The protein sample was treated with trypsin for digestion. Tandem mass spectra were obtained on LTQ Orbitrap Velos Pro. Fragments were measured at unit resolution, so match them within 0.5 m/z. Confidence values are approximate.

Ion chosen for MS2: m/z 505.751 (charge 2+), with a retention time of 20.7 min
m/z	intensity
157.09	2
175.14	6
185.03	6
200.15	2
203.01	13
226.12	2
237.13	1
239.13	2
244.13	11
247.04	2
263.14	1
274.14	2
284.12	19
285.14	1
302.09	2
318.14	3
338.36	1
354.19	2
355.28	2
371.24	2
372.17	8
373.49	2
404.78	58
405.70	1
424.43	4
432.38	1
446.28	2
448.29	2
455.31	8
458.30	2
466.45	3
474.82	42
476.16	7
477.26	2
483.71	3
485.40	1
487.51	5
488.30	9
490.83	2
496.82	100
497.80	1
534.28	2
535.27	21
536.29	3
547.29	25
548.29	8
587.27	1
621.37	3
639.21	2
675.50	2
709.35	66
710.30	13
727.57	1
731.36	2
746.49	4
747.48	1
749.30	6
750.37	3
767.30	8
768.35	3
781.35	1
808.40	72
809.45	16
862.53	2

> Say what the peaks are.
- y2, 244.13
- y3, 372.17
- y4, 535.27
- y5, 709.35
- y6, 808.40
- y6²⁺, 404.78
- y7²⁺, 455.31
- b2, 203.01
- b4, 476.16
- b5, 639.21
- b6, 767.30
- y3-H2O, 354.19
- b2-H2O, 185.03
- b3-H2O, 284.12
- b5-H2O, 621.37
- b6-H2O, 749.30
- a2, 175.14
- p-H2O²⁺, 496.82
- b4+i, 477.26
- y4+i, 536.29
- y5+i, 710.30
- b6+i, 768.35
- y6+i, 809.45

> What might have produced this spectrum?
#1 TTVC[+71.0371]YQPK (confidence 90%)

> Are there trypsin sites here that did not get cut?
Count: 0.

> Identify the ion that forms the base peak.
Ion p-H2O²⁺ is the peak at m/z 496.82: the whole peptide after loss of water.

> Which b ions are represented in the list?
b2, b4, b5 and b6.

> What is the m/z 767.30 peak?
The m/z 767.30 peak is b6, meaning the first 6 residues (TTVCYQ), charge 1+.